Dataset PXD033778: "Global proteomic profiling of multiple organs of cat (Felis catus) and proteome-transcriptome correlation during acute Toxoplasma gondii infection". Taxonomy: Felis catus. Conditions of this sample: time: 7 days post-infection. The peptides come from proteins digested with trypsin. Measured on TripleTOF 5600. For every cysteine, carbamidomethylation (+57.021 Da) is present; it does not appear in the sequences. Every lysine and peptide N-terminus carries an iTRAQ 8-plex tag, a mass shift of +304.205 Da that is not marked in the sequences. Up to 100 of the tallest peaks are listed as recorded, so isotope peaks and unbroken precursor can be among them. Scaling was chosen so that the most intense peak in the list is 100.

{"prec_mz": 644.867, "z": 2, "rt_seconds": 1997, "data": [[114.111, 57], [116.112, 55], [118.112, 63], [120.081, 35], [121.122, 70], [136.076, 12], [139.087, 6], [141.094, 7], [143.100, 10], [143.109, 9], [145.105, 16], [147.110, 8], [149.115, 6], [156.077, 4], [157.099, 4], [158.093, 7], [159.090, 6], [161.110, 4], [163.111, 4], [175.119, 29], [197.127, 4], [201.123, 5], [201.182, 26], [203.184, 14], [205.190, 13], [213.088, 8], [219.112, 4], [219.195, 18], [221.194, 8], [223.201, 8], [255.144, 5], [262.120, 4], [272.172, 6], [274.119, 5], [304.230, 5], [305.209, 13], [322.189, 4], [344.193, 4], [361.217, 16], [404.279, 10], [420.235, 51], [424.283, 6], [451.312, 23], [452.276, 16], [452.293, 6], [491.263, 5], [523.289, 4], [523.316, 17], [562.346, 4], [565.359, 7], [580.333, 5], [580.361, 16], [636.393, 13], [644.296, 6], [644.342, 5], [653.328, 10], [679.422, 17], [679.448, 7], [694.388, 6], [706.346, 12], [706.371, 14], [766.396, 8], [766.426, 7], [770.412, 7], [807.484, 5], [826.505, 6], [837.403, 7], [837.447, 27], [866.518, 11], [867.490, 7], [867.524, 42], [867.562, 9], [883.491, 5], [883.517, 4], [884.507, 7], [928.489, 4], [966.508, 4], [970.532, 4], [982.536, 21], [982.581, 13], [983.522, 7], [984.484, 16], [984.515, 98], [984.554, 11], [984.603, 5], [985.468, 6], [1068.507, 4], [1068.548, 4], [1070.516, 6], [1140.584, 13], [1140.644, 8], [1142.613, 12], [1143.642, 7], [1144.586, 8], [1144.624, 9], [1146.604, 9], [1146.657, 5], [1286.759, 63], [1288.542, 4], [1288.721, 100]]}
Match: FAIYESVR
P(correct): 0.90
Calculated monoisotopic mass: 1287.7130 Da
Intensity explained: 37%
Protein match: Large ribosomal subunit protein bL12 oligomerization domain-containing protein (MRPL12, A0ABI7ZN58)
Position in protein: 208-215
Taxon: Felis catus
Observed mass: 1287.719 Da
Order not shown by the fragments: Y4-E5, S6-V7
Matched peaks:
m/z 1288.721: parent
m/z 121.122: tag reporter
m/z 118.112: tag reporter
m/z 114.111: tag reporter
m/z 116.112: tag reporter
m/z 175.119: y1
m/z 837.447: y7
m/z 523.316: b2
m/z 361.217: y3
m/z 452.276: b1
m/z 636.393: b3
m/z 305.209: cleaved tag
m/z 136.076: imm Y
m/z 653.328: y5
m/z 766.396: y6
m/z 158.093: y1-NH3
m/z 424.283: a1
m/z 344.193: y3-NH3
m/z 928.489: b5